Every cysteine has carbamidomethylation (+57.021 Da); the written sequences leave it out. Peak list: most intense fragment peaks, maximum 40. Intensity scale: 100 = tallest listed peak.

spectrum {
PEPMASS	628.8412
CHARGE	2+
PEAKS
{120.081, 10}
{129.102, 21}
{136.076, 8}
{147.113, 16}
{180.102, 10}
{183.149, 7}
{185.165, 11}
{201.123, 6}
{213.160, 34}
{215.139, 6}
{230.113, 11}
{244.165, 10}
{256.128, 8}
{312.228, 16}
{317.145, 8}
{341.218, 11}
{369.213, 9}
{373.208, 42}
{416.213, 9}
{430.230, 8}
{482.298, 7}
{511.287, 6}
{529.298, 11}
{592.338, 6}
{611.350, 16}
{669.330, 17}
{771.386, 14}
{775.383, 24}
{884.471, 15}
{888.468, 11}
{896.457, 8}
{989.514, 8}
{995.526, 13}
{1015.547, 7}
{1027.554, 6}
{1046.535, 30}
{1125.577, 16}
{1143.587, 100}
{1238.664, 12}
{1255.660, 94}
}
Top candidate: IPGTISSLDPEK
Conf.: confident, 99%
Next best: n/a
Formula: C55H93N13O20; Error: +1.5 ppm; Observed mass: 1255.668 Da; Stretches of unproven order: S6-D9, P10-E11
Identified fragments: 129.102 (y1-H2O) | 147.113 (y1) | 183.149 (a2) | 201.123 (internal IS) | 215.139 (internal TI) | 256.128 (internal PGT) | 341.218 (a4) | 369.213 (b4) | 373.208 (y3) | 482.298 (b5) | 775.383 (y7) | 884.471 (b9) | 888.468 (y8) | 989.514 (y9) | 1046.535 (y10) | 1125.577 (y11-H2O) | 1143.587 (y11)

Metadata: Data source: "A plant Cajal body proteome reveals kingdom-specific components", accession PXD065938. Species: Nicotiana benthamiana. The sample: material: leaf nuclear fractions and isolated Cajal bodies; extract: fluorescence-activated sorted nuclei and particles, crosslink reversed; method: label-free, Orbitrap Exploris 480, top20 HCD; pooled peak list. Digestion of the proteins employed trypsin. Multiply charged fragments may be listed at their singly charged m/z, since the data were charge-deconvoluted.